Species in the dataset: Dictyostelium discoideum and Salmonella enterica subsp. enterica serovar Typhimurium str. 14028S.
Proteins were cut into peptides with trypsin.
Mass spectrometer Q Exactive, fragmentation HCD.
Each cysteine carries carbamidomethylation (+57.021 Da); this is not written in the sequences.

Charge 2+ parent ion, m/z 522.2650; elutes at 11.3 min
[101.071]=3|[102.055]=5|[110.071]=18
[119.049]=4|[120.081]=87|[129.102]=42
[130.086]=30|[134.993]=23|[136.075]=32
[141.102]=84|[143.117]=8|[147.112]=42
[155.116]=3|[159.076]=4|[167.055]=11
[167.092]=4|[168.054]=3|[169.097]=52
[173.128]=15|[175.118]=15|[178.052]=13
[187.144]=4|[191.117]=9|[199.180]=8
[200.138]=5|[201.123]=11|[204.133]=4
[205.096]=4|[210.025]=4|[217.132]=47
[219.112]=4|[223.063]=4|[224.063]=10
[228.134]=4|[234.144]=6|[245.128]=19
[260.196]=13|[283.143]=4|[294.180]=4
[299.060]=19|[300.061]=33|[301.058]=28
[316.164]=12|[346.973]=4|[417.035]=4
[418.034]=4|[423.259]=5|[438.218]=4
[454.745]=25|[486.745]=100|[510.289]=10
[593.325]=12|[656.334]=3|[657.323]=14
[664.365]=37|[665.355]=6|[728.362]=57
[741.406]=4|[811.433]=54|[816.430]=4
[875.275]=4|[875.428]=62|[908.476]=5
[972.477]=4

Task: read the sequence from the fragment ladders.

A neutral mass of 1042.515 Da follows from the precursor at m/z 522.2650 with charge 2+.

The y ions, taken from the C-terminus, build up from water plus a proton (19.018):
y1 147.112: +128.094 = K
y2 260.196: +113.084 = L/I
y3 423.259: +163.063 = Y
y4 510.289: +87.030 = S
y5 657.323: +147.034 = M(+15.99)
y6 728.362: +71.039 = A
y7 875.428: +147.066 = F
y8 972.477: +97.049 = P
Taking the last y ion from MH+ leaves 71.05 = A

Start at 1.007 (a proton) and follow the b series from the N-terminus:
b2 169.097: +168.090 = a gap, perhaps A + P
b3 316.164: +147.067 = F

APFAM(ox)SYLK is the matched peptide, and its calculated mass is 1042.516 Da. The steps do not tell L from I, so the letters chosen there are not shown by the ladders.

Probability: 99%
What each peak is:
m/z 120.081: immonium F
m/z 129.102: y1-H2O
m/z 130.086: y1-NH3
m/z 136.075: immonium Y
m/z 141.102: a2
m/z 147.112: y1
m/z 169.097: b2
m/z 191.117: internal-FA-CO
m/z 217.132: internal-PF-CO
m/z 219.112: internal-FA
m/z 245.128: internal-PF
m/z 260.196: y2
m/z 316.164: b3
m/z 423.259: y3
m/z 438.218: y7++
m/z 454.745: y8-CH4SO++
m/z 486.745: y8++
m/z 510.289: y4
m/z 593.325: y5-CH4SO
m/z 657.323: y5
m/z 664.365: y6-CH4SO
m/z 728.362: y6
m/z 811.433: y7-CH4SO
m/z 875.428: y7
m/z 972.477: y8